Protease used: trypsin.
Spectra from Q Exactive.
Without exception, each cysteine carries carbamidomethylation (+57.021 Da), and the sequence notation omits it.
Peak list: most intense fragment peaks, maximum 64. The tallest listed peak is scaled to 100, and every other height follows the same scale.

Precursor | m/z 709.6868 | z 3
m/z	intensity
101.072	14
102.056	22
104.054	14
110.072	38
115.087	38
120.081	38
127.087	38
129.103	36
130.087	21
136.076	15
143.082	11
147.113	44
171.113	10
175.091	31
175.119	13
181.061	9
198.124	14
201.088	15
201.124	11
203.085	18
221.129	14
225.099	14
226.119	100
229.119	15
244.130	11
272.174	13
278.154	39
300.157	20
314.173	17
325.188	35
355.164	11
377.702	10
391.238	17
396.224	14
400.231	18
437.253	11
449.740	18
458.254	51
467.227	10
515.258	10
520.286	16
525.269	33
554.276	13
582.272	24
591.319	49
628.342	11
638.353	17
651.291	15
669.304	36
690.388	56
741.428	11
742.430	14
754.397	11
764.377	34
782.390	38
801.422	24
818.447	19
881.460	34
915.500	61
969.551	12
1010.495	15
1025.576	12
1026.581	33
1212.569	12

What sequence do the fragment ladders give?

Charge 3+ and m/z 709.6868 put the neutral mass of the precursor at 2126.039 Da.

y series | from C-terminus | start H2O + H+ (19.018):
y1 147.113: +128.095 = K
y2 278.154: +131.041 = M
y3 391.238: +113.084 = L/I
y4 520.286: +129.048 = E
y5 591.319: +71.033 = A
y6 690.388: +99.069 = V
y7 818.447: +128.059 = Q
y8 915.500: +97.053 = P
Delta (MH+ - last y): 1211.55 = a gap (residues unknown)

The b ladder begins at 1.007 (a proton) and is read from the N-terminus:
b2 203.085: +202.078 = possibly A + M, or D + S, or T + T
b(n) 582.272: +379.187 = a gap (residues unknown)
b(n) 669.304: +87.032 = S
b(n) 782.390: +113.086 = L/I
b(n) 881.460: +99.070 = V
b(n) 1010.495: +129.035 = E
b(n) 1212.569: +202.074 = possibly A + M, or D + S

From these steps alone: {202.078}{379.187}SLVE{202.074}PQVAELMK. L = Leu or Ile.

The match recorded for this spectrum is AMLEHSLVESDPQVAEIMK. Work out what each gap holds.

AM accounts for the 202.078 gap (calc. 202.078).
LEH accounts for the 379.187 gap (calc. 379.186).
SD accounts for the 202.074 gap (calc. 202.059).
Its calculated mass is 2126.039 Da, and the precursor gives 2126.039.

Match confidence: 99%
Peak assignments:
226.119 → internal PQ
915.500 → y8
690.388 → y6
458.254 → y8++
591.319 → y5
147.113 → y1
278.154 → y2
110.072 → immonium H
782.390 → b7
129.103 → y1-H2O
669.304 → b6
325.188 → internal PQV
764.377 → b7-H2O
881.460 → b8
525.269 → internal PQVAE
175.091 → a2
801.422 → y7-NH3
582.272 → b5
102.056 → immonium E
130.087 → y1-NH3
300.157 → internal VAE
818.447 → y7
449.740 → y8-NH3++
203.085 → b2
638.353 → internal PQVAEI
391.238 → y3
314.173 → internal AEI
520.286 → y4
229.119 → internal VE
651.291 → b6-H2O
1010.495 → b9
201.088 → internal AE
104.054 → immonium M
198.124 → internal PQ-CO
225.099 → internal HS
101.072 → immonium Q
396.224 → internal PQVA
554.276 → a5
1212.569 → b11
201.124 → internal SL
754.397 → a7
437.253 → internal HSLV
171.113 → internal VA
467.227 → internal LEHS